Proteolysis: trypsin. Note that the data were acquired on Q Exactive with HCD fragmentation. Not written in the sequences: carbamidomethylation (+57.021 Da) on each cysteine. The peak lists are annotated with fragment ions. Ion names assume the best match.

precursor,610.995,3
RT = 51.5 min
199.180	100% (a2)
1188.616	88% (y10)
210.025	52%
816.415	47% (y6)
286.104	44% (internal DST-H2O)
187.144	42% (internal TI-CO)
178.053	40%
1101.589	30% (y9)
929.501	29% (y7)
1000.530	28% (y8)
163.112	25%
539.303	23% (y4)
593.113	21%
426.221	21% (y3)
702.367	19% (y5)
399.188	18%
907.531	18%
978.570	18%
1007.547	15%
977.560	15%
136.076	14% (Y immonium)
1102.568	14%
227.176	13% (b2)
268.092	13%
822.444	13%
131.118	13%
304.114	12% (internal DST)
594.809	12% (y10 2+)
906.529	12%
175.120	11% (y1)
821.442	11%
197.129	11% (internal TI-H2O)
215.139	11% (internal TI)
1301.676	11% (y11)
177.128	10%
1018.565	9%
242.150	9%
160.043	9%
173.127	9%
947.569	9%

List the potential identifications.
IIDSTISTAINYLHNR (prob. 0.99)

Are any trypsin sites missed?
No missed cleavages.

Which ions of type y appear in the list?
y1, y3, y4, y5, y6, y7, y8, y9, y10 and y11.